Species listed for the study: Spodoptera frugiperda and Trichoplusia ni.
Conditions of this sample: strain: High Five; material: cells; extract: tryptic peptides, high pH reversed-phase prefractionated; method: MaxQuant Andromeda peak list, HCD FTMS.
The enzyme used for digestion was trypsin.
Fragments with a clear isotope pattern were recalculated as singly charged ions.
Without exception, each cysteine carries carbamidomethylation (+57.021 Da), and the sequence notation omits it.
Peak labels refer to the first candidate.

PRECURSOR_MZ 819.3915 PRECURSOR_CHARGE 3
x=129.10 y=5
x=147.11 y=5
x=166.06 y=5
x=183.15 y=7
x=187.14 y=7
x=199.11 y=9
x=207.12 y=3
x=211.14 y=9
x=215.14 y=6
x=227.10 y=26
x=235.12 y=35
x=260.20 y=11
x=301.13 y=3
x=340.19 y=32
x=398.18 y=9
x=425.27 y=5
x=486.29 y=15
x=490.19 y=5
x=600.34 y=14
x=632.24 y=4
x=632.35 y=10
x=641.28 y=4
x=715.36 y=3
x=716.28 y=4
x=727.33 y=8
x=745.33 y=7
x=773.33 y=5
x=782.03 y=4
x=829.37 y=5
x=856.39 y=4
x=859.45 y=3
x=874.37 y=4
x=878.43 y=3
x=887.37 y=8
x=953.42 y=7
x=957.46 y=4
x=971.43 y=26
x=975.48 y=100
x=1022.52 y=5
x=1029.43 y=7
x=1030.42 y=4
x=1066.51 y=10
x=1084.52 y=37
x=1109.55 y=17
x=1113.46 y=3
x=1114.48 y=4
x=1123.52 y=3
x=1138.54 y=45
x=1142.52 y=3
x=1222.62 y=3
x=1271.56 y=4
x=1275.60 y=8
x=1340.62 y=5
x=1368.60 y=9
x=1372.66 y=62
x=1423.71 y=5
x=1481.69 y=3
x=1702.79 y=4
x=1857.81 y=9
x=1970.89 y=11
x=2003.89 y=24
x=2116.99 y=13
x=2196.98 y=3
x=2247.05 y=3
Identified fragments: 147.11 y1+ +K | 260.20 y2+ +L | 486.29 y4+ +PE | 600.34 y5+ +N | 715.36 y6+ +D | 878.43 y7+ +Y | 975.48 y8+ +P | 1138.54 y9+ +Y | 1275.60 y10+ +H | 1372.66 y11+ +P | 1702.79 y14+ +SKD | 2003.89 y17+ +GED | 2116.99 y18+ +I | 1123.52 y19++ +E | 211.14 b2+ +LP | 340.19 b3+ +E | 1084.52 b10+ | 1481.69 b13+ +PHY | 1970.89 b17+ | 2196.98 b19+ +PE | 129.10 y1-H2O+ | 957.46 y8-H2O+ | 1066.51 b10-H2O+ | 183.15 a2+ | 199.11 internal PE-CO | 207.12 internal PH-CO | 227.10 internal PE | 235.12 internal PH | 301.13 internal HY | 398.18 internal PHY | 490.19 internal PYDN | 641.28 internal PEIGED | 773.33 internal PHYPYD
Likeliest peptide: LPEIGEDSKDPHYPYDNPELK
Probability: 99%
Monoisotopic mass: 2455.1543 Da; Error: -0.7 ppm; Explained intensity: 73%; Cleavages seen: 14 of 20; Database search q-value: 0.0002; Organism: Trichoplusia ni; Measured neutral mass: 2455.153 Da; Order not fixed by the main ion series: L1-P2, G5-D7, S8-D10, P18-E19